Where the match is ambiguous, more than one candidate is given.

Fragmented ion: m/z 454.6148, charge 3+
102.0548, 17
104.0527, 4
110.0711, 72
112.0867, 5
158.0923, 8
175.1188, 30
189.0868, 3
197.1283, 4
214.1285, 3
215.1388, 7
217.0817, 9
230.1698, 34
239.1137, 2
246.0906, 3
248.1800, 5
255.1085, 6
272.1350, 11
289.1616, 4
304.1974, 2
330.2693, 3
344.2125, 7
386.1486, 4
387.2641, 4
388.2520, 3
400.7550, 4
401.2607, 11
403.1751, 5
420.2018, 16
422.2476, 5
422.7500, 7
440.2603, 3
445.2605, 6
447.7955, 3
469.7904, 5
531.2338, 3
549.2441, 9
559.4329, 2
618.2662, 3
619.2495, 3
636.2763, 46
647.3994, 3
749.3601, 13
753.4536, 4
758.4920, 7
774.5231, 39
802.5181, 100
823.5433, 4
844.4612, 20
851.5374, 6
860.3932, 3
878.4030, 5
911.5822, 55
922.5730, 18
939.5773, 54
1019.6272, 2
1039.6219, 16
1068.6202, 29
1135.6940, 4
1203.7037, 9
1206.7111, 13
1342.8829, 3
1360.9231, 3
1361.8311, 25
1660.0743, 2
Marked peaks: {"y1+ +R": 175.1188, "y4+ +PPA": 440.2603, "b3+ +[+229.1629]-K[+229.1629]TY": 851.5374, "b4+ +A": 922.5730, "b5+ +P": 1019.6272, "y1-NH3+": 158.0923, "y4-H2O+": 422.2476, "a1+": 559.4329, "a3+": 823.5433, "precursor+": 1361.8311, "Imm-R-NH3": 112.0867, "tag ion": 230.1698}
Candidate peptides:
1. [+229.1629]-K[+229.1629]TYAPPAR (fairly confident)
Chemical formula: C57[13C]8H106N14[15N]2O15
Matched intensity: 17%
Protein: Rho GTPase-activating protein 23 (ARHGAP23, Q9P227)
Protein positions: 193-200
Neutral mass: 1360.823 Da
Order not shown by the fragments: K1-Y3, P6-A7

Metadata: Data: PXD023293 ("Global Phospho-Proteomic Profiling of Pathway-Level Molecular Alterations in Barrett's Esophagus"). Taxonomy: Homo sapiens. Recorded for this sample: material: esophageal biopsy; multiplexed: Barrett's esophagus, paired adjacent normal and non-Barrett's control biopsies. Enzyme: trypsin. Instrument: Q Exactive HF-X. Fragment peaks have been charge-reduced to 1+ wherever their charge could be determined.